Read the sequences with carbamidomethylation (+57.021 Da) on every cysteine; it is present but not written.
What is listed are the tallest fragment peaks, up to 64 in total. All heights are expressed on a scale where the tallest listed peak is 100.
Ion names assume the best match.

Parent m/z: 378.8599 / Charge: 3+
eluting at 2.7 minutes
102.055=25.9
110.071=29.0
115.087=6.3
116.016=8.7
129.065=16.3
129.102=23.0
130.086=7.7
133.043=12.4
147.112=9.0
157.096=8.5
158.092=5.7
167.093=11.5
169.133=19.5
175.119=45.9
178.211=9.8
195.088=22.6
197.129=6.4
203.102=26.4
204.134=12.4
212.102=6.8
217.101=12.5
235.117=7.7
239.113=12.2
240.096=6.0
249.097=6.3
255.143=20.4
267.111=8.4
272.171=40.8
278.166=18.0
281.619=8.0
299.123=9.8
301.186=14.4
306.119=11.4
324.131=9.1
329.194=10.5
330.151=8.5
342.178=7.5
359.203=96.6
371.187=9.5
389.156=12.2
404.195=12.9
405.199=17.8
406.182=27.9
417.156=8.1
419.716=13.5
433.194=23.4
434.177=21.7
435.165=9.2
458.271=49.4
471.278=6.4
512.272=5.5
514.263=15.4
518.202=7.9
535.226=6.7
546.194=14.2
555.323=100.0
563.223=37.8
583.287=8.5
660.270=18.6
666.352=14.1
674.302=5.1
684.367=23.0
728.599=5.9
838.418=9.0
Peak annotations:
immonium E: 102.055
immonium H: 110.071
y(1)-NH3: 158.092
int GH-CO: 167.093
int PV-CO: 169.133
y(1): 175.119
int GH: 195.088
int PV: 197.129
b(4)-H2O(2+): 217.101
b(2)-H2O: 239.113
b(2)-NH3: 240.096
int HE-H2O: 249.097
y(2)-NH3: 255.143
int HE: 267.111
y(2): 272.171
y(5)(2+): 278.166
b(5)-H2O(2+): 281.619
int GHE-H2O: 306.119
int GHE: 324.131
b(6)-H2O(2+): 330.151
y(3)-NH3: 342.178
y(3): 359.203
b(4)-H2O: 433.194
b(4)-NH3: 434.177
y(4): 458.271
y(5): 555.323
b(5)-NH3: 563.223
b(6)-NH3: 660.270
y(6)-H2O: 666.352
y(6): 684.367
ID: QQGHEPVSPR - almost certain
Chemical formula: C47H75N17O16
Intensity explained: 65%
Cleavages seen: 6 of 9
Observed mass: 1133.558 Da

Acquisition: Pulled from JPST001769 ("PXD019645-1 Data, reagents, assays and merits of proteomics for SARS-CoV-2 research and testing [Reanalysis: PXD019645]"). Peptides were generated by digestion with trypsin. Source instrument: Orbitrap Fusion Lumos.